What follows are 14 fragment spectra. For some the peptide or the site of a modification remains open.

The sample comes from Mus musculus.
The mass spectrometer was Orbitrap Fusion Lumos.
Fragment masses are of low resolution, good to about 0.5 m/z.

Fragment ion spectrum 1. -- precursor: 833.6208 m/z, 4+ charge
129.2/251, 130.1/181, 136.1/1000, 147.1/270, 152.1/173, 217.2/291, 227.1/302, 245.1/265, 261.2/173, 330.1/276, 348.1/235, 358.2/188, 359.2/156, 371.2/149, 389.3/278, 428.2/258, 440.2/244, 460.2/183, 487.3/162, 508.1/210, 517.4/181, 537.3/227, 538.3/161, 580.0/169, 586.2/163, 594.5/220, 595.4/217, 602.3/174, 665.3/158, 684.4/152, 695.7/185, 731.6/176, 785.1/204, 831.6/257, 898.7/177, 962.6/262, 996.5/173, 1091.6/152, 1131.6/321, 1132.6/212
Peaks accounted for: no assignments
Match: none found

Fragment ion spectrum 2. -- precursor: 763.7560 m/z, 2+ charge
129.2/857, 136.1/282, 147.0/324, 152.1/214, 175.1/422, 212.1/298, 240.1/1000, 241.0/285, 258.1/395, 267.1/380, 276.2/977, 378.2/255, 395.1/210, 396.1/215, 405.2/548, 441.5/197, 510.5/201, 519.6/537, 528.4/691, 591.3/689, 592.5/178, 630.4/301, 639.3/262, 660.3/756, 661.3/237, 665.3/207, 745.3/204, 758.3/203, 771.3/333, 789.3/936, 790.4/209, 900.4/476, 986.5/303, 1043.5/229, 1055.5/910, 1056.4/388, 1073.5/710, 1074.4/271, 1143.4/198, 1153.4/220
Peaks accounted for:
- y1, 175.1
- b2-H2O, 240.1
- b2, 258.1
- y2, 276.2
- y7-H3PO4++, 395.1
- y3, 405.2
- y5, 591.3
- y6-H3PO4, 660.3
- y6-H3PO4 13C, 661.3
- y6, 758.3
- y7-H3PO4, 789.3
- y7-H3PO4 13C, 790.4
- b10-H3PO4, 1153.4
Match: EQS(+79.97)SQES(+79.97)GEETR 0.65; else EQSS(+79.97)QES(+79.97)GEETR 0.35
Protein: Secretogranin-1 (Chgb, P16014) | Residues: 231-242

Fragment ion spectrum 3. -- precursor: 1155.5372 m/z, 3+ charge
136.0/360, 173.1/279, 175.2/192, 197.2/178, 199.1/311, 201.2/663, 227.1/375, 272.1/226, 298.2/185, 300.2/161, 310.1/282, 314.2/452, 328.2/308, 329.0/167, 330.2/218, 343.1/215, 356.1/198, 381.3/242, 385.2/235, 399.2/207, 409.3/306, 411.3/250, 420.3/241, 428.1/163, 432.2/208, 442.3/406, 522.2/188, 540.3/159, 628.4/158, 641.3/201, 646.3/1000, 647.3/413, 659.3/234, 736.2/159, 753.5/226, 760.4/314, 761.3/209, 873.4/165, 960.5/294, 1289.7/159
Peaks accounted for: no assignments
Match: none found

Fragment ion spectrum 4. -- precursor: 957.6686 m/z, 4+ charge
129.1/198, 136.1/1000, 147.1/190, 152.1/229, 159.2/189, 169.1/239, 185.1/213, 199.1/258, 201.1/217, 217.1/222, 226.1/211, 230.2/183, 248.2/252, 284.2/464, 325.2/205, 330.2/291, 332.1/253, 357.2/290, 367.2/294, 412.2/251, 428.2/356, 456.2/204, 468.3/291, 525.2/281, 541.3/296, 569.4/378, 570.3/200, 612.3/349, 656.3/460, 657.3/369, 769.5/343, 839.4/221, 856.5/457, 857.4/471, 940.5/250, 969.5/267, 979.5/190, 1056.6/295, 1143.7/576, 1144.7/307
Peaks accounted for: no assignments
Match: unidentified

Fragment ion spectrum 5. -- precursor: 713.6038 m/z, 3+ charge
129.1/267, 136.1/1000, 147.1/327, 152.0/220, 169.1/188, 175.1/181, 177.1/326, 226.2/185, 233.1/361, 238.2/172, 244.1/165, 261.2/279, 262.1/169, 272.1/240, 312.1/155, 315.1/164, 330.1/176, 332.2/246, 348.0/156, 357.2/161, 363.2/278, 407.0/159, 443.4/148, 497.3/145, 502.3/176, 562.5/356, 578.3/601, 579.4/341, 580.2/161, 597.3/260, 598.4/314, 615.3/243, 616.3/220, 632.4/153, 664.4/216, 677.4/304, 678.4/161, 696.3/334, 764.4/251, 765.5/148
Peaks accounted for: no assignments
Match: no peptide assigned

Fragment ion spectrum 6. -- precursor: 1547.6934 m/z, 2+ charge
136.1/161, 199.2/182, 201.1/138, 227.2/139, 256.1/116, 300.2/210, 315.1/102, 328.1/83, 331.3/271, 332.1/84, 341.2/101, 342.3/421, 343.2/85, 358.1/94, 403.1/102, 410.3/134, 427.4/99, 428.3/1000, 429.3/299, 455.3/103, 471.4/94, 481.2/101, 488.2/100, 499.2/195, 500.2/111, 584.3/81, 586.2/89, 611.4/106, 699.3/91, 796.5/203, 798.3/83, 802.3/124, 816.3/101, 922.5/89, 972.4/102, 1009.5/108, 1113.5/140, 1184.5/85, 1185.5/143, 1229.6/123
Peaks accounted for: no assignments
Match: no reliable match

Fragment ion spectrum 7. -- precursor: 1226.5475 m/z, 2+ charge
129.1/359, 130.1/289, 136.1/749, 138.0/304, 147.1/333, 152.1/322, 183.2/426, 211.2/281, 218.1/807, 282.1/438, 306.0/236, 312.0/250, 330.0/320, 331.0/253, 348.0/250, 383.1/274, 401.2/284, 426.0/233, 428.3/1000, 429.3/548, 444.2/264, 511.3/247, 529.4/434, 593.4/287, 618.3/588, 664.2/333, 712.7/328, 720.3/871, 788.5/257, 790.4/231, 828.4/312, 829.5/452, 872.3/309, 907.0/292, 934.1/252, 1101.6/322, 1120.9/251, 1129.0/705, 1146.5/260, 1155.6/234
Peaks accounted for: no assignments
Match: no reliable match

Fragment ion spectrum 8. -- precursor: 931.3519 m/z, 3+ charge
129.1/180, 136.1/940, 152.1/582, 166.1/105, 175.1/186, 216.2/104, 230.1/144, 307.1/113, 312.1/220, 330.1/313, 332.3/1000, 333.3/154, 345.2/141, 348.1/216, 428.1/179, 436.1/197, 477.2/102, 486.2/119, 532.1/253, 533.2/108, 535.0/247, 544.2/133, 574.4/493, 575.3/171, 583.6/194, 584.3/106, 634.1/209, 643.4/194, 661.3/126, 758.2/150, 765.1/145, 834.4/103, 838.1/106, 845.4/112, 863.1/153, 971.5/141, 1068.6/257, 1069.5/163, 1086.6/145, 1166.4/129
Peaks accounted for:
- y2++, 152.1
- y1, 175.1
- b2, 216.2
- b3, 345.2
- b7-H3PO4++, 348.1
- y4, 477.2
- y5, 574.4
- y5 13C, 575.3
- y6-H3PO4, 643.4
- y7-H3PO4, 758.2
- b14++, 765.1
- y8-H3PO4, 845.4
- y11-H3PO4, 1166.4
Match: SKEPSS(+79.97)PGTDDVFTPGS(+79.97)SDS(+79.97)PSSQR 0.20; else SKEPSS(+79.97)PGTDDVFT(+79.97)PGSSDS(+79.97)PSSQR 0.10; else SKEPSS(+79.97)PGTDDVFTPGS(+79.97)S(+79.97)DSPSSQR 0.10; else SKEPSS(+79.97)PGTDDVFT(+79.97)PGS(+79.97)SDSPSSQR 0.10; else something else 0.50

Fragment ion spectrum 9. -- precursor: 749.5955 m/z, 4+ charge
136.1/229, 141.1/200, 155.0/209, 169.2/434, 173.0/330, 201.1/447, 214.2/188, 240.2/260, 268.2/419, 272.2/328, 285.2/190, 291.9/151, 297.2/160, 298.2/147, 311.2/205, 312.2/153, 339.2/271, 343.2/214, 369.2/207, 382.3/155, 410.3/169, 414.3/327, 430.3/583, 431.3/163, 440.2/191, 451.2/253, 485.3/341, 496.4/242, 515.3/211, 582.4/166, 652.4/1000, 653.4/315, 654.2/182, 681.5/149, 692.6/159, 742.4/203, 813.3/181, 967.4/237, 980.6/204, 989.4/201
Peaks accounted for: no assignments
Match: unassigned

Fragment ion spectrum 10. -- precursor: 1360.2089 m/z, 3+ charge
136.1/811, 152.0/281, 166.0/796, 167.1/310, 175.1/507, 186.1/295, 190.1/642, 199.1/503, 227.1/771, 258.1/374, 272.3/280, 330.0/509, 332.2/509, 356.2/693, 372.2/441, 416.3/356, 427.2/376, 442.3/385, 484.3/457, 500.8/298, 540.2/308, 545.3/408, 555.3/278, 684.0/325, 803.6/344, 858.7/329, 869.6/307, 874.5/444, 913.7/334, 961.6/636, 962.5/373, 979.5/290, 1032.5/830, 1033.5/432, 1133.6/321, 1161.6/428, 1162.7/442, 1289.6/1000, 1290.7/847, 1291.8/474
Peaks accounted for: no assignments
Match: unassigned

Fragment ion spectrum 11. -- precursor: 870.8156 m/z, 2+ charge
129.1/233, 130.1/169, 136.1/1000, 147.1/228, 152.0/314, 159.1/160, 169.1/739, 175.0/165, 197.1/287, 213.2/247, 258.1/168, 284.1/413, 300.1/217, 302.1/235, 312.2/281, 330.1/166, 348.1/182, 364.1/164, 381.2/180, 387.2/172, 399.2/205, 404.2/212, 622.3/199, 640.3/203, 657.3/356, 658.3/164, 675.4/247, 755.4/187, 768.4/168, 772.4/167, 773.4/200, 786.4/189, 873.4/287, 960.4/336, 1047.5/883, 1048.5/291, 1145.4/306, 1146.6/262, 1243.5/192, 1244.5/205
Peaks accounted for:
- y1-H2O, 129.1
- y1, 147.1
- a2, 159.1
- b2-H2O, 169.1
- y2-H2O, 258.1
- b3-H2O, 284.1
- b3, 302.1
- b4-H2O, 381.2
- y3-NH3, 387.2
- b4, 399.2
- y3, 404.2
- y10++, 622.3
- y6-H3PO4, 675.4
- y14-H3PO4++, 772.4
- y6, 773.4
- y10-H3PO4, 1145.4
- y10-H3PO4 13C, 1146.6
- y10, 1243.5
- y11-H3PO4, 1244.5
Match: VSDPVSS(+79.97)SESS(+79.97)DQEK 0.25; else VSDPVSSSES(+79.97)S(+79.97)DQEK 0.15; else VSDPVSSS(+79.97)ESS(+79.97)DQEK 0.15; else VSDPVSS(+79.97)SES(+79.97)SDQEK 0.15; else something else 0.30

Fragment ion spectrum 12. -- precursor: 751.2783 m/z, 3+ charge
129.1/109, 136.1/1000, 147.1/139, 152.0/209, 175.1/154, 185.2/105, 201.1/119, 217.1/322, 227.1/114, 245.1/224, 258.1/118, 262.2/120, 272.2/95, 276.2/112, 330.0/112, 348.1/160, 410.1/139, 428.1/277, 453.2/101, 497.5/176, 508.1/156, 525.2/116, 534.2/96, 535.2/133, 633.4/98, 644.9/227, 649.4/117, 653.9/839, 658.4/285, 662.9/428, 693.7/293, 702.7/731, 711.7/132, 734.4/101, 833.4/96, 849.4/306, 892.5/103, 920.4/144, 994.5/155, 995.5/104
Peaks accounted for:
- y1-H2O, 129.1
- y1, 147.1
- a2, 217.1
- b2-H2O, 227.1
- b2, 245.1
- y2-H2O, 258.1
- y2, 276.2
- b5-H3PO4, 428.1
- b5-H2O, 508.1
- b6-H3PO4, 525.2
- y4, 534.2
- y5, 633.4
- b14++, 702.7
- y7, 849.4
- y8, 920.4
Match: DEGGS(+79.97)PEGAS(+79.97)PSTASEVEEEK 0.70; else DEGGS(+79.97)PEGASPS(+79.97)TASEVEEEK 0.15; else something else 0.15
Protein: Patatin-like phospholipase domain-containing protein 6 (Pnpla6, Q3TRM4) | Residues: 1315-1335

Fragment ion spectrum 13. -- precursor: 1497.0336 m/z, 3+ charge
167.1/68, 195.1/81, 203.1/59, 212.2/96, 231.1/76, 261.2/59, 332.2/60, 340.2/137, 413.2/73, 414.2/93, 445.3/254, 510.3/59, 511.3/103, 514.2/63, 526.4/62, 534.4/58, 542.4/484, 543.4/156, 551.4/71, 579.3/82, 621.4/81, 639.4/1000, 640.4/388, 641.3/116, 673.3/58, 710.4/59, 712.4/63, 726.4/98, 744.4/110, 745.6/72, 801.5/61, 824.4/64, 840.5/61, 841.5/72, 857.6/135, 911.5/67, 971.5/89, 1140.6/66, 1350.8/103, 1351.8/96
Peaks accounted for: no assignments
Match: unassigned

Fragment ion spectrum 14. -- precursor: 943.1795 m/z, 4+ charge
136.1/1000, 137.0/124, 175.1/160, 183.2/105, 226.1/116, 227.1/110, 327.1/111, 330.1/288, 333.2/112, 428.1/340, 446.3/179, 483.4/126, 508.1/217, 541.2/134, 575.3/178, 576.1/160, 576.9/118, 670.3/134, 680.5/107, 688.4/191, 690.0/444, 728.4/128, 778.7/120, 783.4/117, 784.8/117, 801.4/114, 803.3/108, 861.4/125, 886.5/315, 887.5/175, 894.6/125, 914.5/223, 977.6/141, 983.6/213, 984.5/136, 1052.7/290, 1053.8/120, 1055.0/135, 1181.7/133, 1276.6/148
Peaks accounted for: no assignments
Match: not identified